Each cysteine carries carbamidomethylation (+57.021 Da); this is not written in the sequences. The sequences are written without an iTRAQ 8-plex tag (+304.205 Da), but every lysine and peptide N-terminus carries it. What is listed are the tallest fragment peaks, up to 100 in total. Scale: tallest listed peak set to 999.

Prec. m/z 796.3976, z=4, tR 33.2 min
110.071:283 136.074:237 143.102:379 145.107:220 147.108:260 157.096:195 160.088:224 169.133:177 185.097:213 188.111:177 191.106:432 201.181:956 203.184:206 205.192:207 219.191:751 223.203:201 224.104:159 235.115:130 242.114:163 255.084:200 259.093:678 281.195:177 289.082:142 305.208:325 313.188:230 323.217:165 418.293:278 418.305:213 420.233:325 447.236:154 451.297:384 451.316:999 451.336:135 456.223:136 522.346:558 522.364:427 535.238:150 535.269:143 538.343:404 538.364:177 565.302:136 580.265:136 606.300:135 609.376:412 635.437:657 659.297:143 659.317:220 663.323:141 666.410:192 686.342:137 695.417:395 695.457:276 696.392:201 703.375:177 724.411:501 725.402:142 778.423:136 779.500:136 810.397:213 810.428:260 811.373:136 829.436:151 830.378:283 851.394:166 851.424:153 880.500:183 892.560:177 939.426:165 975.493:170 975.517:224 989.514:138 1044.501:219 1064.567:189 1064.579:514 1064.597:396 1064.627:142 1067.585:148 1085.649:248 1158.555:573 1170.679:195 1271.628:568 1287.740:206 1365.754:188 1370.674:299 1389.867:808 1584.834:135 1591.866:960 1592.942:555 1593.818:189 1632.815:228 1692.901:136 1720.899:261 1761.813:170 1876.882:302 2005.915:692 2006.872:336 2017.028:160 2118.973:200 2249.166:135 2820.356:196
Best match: N[+0.9840]N[+0.9840]AGFPHNIVFDEDEIPSGVDASK, 99%
Mods: deamidation on N1 and deamidation on N2 | Chemical formula: C126[13C]14H212N34[15N]2O48 | Calculated monoisotopic mass: 3181.5665 Da | Mass error: -1.6 ppm | Explained intensity: 28% | Cleavages seen: 19 of 23 | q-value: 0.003 | Neutral mass: 3181.561 Da | Stretches of unproven order: P6-H7, F11-D12, P17-S18, G19-V20
Annotated peaks:
mz,ion
451.32,y1
2005.92,b15
1158.56,b8
1271.63,b9
724.41,y4
609.38,y3
538.34,y2
1064.60,y8
420.23,b1
1876.88,b14
1370.67,b10
110.07,imm. H
1632.82,b12
1044.50,b7
810.40,b5
2118.97,b16
880.50,y6
1761.81,b13
242.11,int PSG
224.10,int PSG-H2O
535.27,b2
663.32,b4
606.30,b3

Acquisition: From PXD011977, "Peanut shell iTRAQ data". Species of origin: Arachis hypogaea. Recorded for this sample: run type: fraction series; material: shell; extract: high-pH reversed-phase peptide fraction; itraq channels: mixed treatment conditions. Peptides were generated by digestion with trypsin. What were the spectra measured on? TripleTOF 5600.